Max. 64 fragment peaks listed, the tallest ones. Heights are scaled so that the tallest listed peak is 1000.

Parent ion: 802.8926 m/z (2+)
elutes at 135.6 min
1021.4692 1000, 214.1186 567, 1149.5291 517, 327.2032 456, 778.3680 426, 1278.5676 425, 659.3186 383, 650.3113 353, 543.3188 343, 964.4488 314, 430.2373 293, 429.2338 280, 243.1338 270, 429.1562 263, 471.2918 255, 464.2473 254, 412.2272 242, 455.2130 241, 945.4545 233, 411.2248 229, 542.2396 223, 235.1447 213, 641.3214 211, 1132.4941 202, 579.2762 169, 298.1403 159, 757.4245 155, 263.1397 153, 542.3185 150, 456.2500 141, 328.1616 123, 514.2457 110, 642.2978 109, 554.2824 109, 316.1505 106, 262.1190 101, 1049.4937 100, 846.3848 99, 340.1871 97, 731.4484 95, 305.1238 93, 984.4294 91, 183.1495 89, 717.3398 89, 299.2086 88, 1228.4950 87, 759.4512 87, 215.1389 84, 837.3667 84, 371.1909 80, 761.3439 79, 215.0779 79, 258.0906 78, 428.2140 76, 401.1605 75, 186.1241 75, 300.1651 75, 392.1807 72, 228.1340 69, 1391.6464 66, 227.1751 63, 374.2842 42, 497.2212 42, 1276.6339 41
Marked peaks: 464.2473 is y4, 579.2762 is y5, 650.3113 is y6, 778.3680 is y7, 964.4488 is y8, 1021.4692 is y9, 1149.5291 is y10, 1278.5676 is y11, 1391.6464 is y12, 214.1186 is b2, 327.2032 is b3, 456.2500 is b4, 641.3214 is b6, 761.3439 is y7-NH3, 1132.4941 is y10-NH3, 186.1241 is a2, 299.2086 is a3, 215.1389 is int(LE-CO), 227.1751 is int(IL), 243.1338 is int(LE), 371.1909 is int(LEQ), 428.2140 is int(LEQG)
Leading candidate: [Carbamyl]-GILEQGWQADSTTR, probability 99%
Modifications: carbamylation on the N-terminus; Molecular formula: C67H105N21O25; Calculated monoisotopic mass: 1603.7590 Da; Mass error: +7.2 ppm; Explained intensity: 49%; Taxon: Homo sapiens; Stretches of unproven order: G1-I2, S11-R14

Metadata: The sample under study is from Homo sapiens. Digest: trypsin. Fragment ions were generated by HCD.